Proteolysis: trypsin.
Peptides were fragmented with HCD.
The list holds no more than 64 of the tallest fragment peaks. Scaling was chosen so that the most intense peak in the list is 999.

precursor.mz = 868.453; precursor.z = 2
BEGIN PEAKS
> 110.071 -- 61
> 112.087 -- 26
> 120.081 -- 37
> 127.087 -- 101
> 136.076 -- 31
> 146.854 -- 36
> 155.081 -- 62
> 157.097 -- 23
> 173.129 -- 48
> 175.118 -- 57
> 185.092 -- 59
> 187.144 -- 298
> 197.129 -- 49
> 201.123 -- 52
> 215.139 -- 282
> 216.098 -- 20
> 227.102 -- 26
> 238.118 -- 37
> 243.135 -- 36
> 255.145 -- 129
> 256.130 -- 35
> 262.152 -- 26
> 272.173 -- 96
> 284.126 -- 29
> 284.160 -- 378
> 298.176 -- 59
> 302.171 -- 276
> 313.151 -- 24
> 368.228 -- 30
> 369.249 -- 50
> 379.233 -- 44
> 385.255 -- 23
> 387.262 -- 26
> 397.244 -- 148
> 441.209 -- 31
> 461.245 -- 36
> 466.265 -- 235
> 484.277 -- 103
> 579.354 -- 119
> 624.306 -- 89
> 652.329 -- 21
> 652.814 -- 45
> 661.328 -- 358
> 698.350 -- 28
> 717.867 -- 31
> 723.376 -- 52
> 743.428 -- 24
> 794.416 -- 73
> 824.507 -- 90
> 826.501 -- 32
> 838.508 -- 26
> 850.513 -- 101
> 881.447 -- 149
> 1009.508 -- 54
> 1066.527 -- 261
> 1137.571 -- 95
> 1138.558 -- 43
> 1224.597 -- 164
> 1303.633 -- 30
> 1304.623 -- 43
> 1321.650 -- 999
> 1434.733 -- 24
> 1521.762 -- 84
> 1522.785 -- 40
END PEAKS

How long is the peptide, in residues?
17 residues.

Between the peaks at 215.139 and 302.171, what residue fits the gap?
The interval measures 87.032 and matches serine (S), residue mass 87.032.

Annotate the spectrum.
| m/z | ion |
|---|---|
| 1321.650 | y13 |
| 284.160 | b3-H2O |
| 661.328 | y13²⁺ |
| 187.144 | a2 |
| 215.139 | b2 |
| 302.171 | b3 |
| 1066.527 | y10 |
| 1224.597 | y12 |
| 881.447 | y8 |
| 397.244 | b4-H2O |
| 1137.571 | y11 |
| 624.306 | y5 |
| 1521.762 | y15 |
| 794.416 | y7 |
| 185.092 | int PS |
| 298.176 | int SLP |
| 175.118 | y1 |
| 1009.508 | y9 |
| 723.376 | y6 |
| 201.123 | int IS |
| 197.129 | b2-H2O |
| 173.129 | int IS-CO |
| 652.814 | y13-NH3²⁺ |
| 1304.623 | y13-NH3 |
| 238.118 | int PSA-H2O |
| 461.245 | y4 |
| 256.130 | int PSA |
| 441.209 | int PSAGQ |
| 136.076 | Y immonium |
| 717.867 | y14²⁺ |
| 1303.633 | y13-H2O |
| 262.152 | y2 |
| 112.087 | R-NH3 immonium |
| 1434.733 | y14 |
| 313.151 | int PSAG |
| 157.097 | int PS-CO |
| 652.329 | y13-H2O²⁺ |
| 216.098 | int QS |

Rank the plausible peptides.
  TISLPSAGQSAVYQASR [99%]